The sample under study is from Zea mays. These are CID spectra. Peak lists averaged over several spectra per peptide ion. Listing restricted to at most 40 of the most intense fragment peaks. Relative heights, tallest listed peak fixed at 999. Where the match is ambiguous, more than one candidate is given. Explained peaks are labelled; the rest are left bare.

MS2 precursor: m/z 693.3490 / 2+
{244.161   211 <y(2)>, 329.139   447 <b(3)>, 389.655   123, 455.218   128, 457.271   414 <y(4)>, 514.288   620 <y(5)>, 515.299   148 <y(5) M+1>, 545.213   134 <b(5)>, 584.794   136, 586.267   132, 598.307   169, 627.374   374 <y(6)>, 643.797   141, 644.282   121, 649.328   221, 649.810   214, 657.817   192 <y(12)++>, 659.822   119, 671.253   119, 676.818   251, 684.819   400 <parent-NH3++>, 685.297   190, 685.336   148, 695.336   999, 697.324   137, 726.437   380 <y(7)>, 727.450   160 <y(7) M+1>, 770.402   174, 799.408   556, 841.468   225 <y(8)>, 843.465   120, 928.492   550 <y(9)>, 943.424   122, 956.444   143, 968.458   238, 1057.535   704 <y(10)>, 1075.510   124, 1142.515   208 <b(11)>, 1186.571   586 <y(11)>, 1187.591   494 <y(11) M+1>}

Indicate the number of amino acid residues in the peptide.
Its length is 13 residues.

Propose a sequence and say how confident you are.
{"AQEESDVLGNVPK": "99%"}

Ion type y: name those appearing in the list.
y2, y4, y5, y6, y7, y8, y9, y10, y11 and y12.

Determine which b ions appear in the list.
b3, b5 and b11.